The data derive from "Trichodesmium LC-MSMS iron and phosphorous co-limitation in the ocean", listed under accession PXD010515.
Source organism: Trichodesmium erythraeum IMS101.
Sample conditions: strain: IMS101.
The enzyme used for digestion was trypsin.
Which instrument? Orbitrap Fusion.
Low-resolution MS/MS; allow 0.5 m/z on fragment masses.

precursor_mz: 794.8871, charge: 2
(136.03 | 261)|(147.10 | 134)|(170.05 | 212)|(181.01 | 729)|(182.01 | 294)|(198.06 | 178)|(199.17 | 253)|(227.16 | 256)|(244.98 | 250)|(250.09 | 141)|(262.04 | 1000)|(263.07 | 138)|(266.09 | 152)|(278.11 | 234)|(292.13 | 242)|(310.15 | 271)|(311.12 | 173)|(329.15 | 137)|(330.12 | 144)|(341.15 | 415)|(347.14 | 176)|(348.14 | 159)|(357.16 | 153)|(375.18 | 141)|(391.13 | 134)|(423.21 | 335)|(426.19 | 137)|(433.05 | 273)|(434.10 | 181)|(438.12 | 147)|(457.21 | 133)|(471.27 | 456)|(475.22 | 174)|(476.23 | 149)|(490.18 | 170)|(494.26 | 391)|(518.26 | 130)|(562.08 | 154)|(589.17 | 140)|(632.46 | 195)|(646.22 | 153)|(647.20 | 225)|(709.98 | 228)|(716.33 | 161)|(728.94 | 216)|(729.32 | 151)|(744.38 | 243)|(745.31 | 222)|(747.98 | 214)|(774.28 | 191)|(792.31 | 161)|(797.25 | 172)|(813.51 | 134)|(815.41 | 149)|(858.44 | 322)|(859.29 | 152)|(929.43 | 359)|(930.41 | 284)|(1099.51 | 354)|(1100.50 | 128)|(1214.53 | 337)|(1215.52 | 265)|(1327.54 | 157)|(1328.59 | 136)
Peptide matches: {"NM[Oxidation]IDGLANSYALYK": "firm, 99%"}
Theoretical neutral mass: 1587.7603 Da; Mass error: -0.4 ppm; Intensity explained: 41%; Cleavages seen: 10 of 13; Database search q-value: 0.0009; From protein: Nitrogenase molybdenum-iron protein beta chain (nifK, O84930); Residues: 129-142; Species: Trichodesmium erythraeum; Observed mass: 1587.760 Da; Residues the ladder does not order: N1-M2, G5-L6, S9-Y10
Explained peaks:
(136.03 | 261) immonium Y|(147.10 | 134) y1|(170.05 | 212) unassigned|(181.01 | 729) unassigned|(182.01 | 294) unassigned|(198.06 | 178) unassigned|(199.17 | 253) unassigned|(227.16 | 256) unassigned|(244.98 | 250) b2-NH3|(250.09 | 141) unassigned|(262.04 | 1000) b2|(263.07 | 138) unassigned|(266.09 | 152) unassigned|(278.11 | 234) unassigned|(292.13 | 242) y2-H2O|(310.15 | 271) y2|(311.12 | 173) unassigned|(329.15 | 137) unassigned|(330.12 | 144) unassigned|(341.15 | 415) unassigned|(347.14 | 176) a3|(348.14 | 159) unassigned|(357.16 | 153) b3-H2O|(375.18 | 141) b3|(391.13 | 134) unassigned|(423.21 | 335) y3|(426.19 | 137) unassigned|(433.05 | 273) unassigned|(434.10 | 181) unassigned|(438.12 | 147) unassigned|(457.21 | 133) unassigned|(471.27 | 456) unassigned|(475.22 | 174) unassigned|(476.23 | 149) unassigned|(490.18 | 170) b4|(494.26 | 391) y4|(518.26 | 130) unassigned|(562.08 | 154) unassigned|(589.17 | 140) unassigned|(632.46 | 195) unassigned|(646.22 | 153) unassigned|(647.20 | 225) unassigned|(709.98 | 228) unassigned|(716.33 | 161) unassigned|(728.94 | 216) unassigned|(729.32 | 151) unassigned|(744.38 | 243) y6|(745.31 | 222) unassigned|(747.98 | 214) unassigned|(774.28 | 191) unassigned|(792.31 | 161) unassigned|(797.25 | 172) unassigned|(813.51 | 134) unassigned|(815.41 | 149) unassigned|(858.44 | 322) y7|(859.29 | 152) y7 isotope|(929.43 | 359) y8|(930.41 | 284) unassigned|(1099.51 | 354) y10|(1100.50 | 128) y10 isotope|(1214.53 | 337) y11|(1215.52 | 265) y11 isotope|(1327.54 | 157) y12|(1328.59 | 136) y12 isotope